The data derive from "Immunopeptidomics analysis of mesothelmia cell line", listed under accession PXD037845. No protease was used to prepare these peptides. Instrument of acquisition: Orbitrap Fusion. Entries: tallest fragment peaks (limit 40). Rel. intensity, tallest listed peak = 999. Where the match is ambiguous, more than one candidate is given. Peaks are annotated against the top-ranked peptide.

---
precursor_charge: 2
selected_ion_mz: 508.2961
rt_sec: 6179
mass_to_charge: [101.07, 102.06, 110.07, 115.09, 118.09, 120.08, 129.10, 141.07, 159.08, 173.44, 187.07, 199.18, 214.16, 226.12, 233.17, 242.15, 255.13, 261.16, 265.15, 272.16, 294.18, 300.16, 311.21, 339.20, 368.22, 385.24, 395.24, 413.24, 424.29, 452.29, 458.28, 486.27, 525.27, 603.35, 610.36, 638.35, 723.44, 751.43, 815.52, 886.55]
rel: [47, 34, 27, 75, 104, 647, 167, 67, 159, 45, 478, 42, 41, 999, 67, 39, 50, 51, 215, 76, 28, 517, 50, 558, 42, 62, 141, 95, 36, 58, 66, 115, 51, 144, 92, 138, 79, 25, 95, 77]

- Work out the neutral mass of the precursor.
  Computed: 1014.578 Da. Method: (m/z − 1.00728) × 2.

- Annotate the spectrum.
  {"int. PQ": 226.12, "F immonium": 120.08, "int. LPQ": 339.20, "b3": 300.16, "b2": 187.07, "y2": 265.15, "a2": 159.08, "y5": 603.35, "b6": 638.35, "int. PQIF": 486.27, "y1": 118.09, "b4": 413.24, "a6": 610.36, "a7": 723.44, "a3": 272.16, "int. IF-CO": 233.17, "a4": 385.24, "int. LLPQ": 452.29, "int. IF": 261.16, "Q immonium": 101.07, "int. QI-CO": 214.16, "int. QI": 242.15, "E immonium": 102.06, "b7": 751.43}

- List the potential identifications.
    GELLPQIFV, probability 99%

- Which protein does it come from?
  Armadillo repeat-containing protein 8 (ARMC8, Q8IUR7), residues 233 to 241.

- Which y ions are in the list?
  y1, y2 and y5.